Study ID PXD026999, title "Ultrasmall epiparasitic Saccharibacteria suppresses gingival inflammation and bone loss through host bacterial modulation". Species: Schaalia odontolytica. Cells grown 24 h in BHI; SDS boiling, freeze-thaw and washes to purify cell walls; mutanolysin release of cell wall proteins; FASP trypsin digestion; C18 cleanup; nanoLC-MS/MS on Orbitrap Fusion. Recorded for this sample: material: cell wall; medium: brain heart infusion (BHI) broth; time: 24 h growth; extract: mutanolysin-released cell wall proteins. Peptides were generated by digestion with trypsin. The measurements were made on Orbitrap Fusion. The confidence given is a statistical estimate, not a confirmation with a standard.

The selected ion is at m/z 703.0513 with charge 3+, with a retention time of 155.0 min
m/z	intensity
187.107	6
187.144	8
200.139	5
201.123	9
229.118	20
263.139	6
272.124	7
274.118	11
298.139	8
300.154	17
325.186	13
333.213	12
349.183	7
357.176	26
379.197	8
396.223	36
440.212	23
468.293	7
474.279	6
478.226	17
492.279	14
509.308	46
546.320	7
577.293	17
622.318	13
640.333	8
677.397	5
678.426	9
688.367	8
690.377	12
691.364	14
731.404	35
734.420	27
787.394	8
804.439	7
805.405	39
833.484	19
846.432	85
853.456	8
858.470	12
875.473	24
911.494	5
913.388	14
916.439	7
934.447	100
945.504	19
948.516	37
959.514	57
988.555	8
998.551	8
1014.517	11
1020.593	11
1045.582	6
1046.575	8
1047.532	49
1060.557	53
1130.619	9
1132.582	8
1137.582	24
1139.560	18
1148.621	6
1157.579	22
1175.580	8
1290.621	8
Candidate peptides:
#1 NPIAIPAGVDVTIDGQNVSVK (99%)
Modifications: none | Chemical formula: C92H155N25O31 | Calculated monoisotopic mass: 2106.1321 Da | Observed mass: 2106.132 Da
What each peak is:
187.107	6	internal-VS
187.144	8	none
200.139	5	none
201.123	9	internal-VT
229.118	20	internal-ID
263.139	6	none
272.124	7	internal-GVD
274.118	11	none
298.139	8	none
300.154	17	none
325.186	13	b3
333.213	12	y3
349.183	7	none
357.176	26	none
379.197	8	b4-NH3
396.223	36	b4
440.212	23	internal-PAGVD
468.293	7	none
474.279	6	none
478.226	17	none
492.279	14	b5-NH3
509.308	46	b5
546.320	7	y5
577.293	17	none
622.318	13	none
640.333	8	none
677.397	5	b7
678.426	9	none
688.367	8	none
690.377	12	none
691.364	14	none
731.404	35	y7
734.420	27	b8
787.394	8	none
804.439	7	none
805.405	39	none
833.484	19	b9
846.432	85	y8
853.456	8	none
858.470	12	none
875.473	24	none
911.494	5	none
913.388	14	none
916.439	7	none
934.447	100	none
945.504	19	none
948.516	37	b10
959.514	57	y9
988.555	8	none
998.551	8	none
1014.517	11	none
1020.593	11	none
1045.582	6	none
1046.575	8	none
1047.532	49	none
1060.557	53	y10
1130.619	9	b12-H2O
1132.582	8	none
1137.582	24	none
1139.560	18	none
1148.621	6	b12
1157.579	22	none
1175.580	8	none
1290.621	8	none